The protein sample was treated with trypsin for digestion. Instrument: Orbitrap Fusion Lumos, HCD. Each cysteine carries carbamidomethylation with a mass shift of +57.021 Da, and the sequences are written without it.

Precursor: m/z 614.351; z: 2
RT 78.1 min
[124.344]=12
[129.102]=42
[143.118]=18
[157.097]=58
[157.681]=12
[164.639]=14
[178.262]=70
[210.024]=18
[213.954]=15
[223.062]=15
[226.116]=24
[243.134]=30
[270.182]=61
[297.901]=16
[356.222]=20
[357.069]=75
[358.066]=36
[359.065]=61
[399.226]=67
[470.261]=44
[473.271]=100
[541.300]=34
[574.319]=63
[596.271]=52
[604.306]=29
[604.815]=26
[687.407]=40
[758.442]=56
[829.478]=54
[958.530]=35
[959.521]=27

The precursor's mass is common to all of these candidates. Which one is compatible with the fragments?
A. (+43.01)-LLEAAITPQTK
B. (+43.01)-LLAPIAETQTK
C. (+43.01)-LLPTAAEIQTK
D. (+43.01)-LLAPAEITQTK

Candidate A. Matched b and y ion counts: 11 for A, 3 for B, 3 for C and 3 for D.

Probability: 0.90
Ions assigned: {"a1": 129.102, "b1": 157.097, "int(LE)": 243.134, "b2": 270.182, "b3": 399.226, "b4": 470.261, "y4": 473.271, "b5": 541.300, "y5": 574.319, "y6": 687.407, "y7": 758.442, "y8": 829.478, "y9": 958.530}